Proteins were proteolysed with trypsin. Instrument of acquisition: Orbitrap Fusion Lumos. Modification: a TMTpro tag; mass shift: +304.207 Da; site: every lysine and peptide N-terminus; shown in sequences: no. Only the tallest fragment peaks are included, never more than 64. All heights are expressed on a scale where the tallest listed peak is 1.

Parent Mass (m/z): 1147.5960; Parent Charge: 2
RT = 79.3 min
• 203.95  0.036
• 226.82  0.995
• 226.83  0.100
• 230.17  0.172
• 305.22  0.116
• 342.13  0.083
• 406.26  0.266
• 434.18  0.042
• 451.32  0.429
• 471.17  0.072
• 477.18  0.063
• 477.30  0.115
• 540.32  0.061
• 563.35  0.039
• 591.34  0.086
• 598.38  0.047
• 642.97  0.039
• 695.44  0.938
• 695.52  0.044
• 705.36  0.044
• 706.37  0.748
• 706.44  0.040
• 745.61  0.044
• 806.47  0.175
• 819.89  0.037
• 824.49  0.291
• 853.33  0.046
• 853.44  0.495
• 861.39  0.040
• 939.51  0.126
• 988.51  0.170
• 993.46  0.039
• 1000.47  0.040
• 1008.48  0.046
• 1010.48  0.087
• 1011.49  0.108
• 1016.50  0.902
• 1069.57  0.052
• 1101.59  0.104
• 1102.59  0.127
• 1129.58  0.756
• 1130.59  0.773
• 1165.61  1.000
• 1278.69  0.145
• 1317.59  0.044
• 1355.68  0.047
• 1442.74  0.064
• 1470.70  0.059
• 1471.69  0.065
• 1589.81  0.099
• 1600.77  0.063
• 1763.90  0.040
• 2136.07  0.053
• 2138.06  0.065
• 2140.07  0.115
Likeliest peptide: TANDFYIPEDEPFK
Chance of being right: 0.99
Also possible: none
Modifications: only the fixed ones | Molecular formula: C94[13C]14H158N18[15N]4O32 | Matched intensity: 75% | Backbone bonds with an ion: 12 of 13 | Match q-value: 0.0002 | Residues the ladder does not order: P8-E9
Ion assignments:
ion	m/z
y7	1165.61
y3	695.44
b6	1016.50
b7 13C	1130.59
b7	1129.58
b4	706.37
b5	853.44
y1	451.32
y4	824.49
b1	406.26
y4-18	806.47
a6	988.51
y8	1278.69
a7 13C	1102.59
y5	939.51
whole tag	305.22
b2	477.30
a7	1101.59
b3	591.34
internal PED	342.13
internal PEDE	471.17
b10 13C	1471.69
b10	1470.70
b9	1355.68
y2	598.38
a3	563.35